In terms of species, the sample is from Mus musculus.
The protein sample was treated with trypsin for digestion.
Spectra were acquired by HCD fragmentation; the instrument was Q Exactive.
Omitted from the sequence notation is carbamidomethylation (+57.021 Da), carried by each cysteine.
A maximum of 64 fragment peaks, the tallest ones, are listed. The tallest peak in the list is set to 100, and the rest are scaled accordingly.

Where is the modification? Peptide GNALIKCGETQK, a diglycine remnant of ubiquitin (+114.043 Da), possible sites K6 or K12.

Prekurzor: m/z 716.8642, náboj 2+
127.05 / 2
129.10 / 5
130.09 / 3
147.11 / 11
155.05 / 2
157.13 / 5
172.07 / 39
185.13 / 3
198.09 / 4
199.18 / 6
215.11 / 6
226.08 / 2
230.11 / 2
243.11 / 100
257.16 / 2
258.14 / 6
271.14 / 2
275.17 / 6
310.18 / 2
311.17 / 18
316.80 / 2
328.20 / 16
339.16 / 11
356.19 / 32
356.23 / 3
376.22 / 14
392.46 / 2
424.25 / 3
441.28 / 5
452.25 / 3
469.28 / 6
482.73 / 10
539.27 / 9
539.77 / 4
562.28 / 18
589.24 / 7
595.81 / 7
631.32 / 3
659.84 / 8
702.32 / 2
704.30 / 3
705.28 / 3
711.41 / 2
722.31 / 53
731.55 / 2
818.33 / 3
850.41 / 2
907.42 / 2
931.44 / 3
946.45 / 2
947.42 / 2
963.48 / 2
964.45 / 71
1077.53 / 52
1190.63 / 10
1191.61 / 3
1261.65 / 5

y3 at 376.22, y5 at 562.28 and y6 at 722.31: consistent with K6, not with K12. Answer: K6 (GNALIK[GG]CGETQK).

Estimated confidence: firm
Ions assigned:
243.11 → b3
964.45 → y7
722.31 → y6
1077.53 → y8
172.07 → b2
356.19 → b4
562.28 → y5
328.20 → a4
376.22 → y3
147.11 → y1
339.16 → b4-NH3
482.73 → y7++
539.27 → y8++
595.81 → y9++
589.24 → internal K[GG]CGE
469.28 → b5
215.11 → a3
275.17 → y2
258.14 → y2-NH3
441.28 → a5
1261.65 → y10
129.10 → y1-H2O
157.13 → internal AL-CO
130.09 → y1-NH3
704.30 → y6-H2O
185.13 → internal AL
452.25 → b5-NH3
356.23 → internal IK[GG]
705.28 → y6-NH3
631.32 → y10++
711.41 → b6
946.45 → y7-H2O
947.42 → y7-NH3
257.16 → y2-H2O
226.08 → b3-NH3
155.05 → b2-NH3
230.11 → internal TQ